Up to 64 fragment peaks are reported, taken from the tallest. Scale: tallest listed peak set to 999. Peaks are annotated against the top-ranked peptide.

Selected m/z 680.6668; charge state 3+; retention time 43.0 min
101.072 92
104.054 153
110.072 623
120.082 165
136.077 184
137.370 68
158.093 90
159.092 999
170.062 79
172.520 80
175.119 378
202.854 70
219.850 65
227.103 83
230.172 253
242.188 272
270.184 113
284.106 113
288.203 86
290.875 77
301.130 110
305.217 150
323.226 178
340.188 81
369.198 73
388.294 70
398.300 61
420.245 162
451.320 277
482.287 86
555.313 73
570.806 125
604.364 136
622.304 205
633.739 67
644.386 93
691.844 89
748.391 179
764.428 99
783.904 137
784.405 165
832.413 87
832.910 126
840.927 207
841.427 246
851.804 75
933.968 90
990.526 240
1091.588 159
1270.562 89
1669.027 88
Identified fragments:
175.119  y1 +R
369.198  y3 +GH
482.287  y4 +L
691.844  y12(2+)
748.391  y13(2+) +L
783.904  y14(2+) +A
840.927  y15(2+) +N
933.968  y16(2+) +W
158.093  y1-17
832.413  y15-17(2+)
270.184  int(VLG)
101.072  Q immonium
104.054  M immonium
110.072  H immonium
159.092  W immonium
784.405  y14(2+) iso1
832.910  y15-17(2+) iso1
841.427  y15(2+) iso1
Call: (+42.01)-MWNALQDRDSAEVLGHR (very strong)
Calculated monoisotopic mass: 2038.9643 Da | Error: +7.0 ppm | Cleavages seen: 8 of 16 | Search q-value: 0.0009 | Organism: Mus musculus | Order not shown by the fragments: Q6-V13, G15-H16

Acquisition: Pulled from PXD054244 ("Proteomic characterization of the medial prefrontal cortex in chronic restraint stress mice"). Biological source: Mus musculus. Experimental condition: material: medial prefrontal cortex. The protease used was trypsin. Note that the instrument was Orbitrap Fusion Lumos.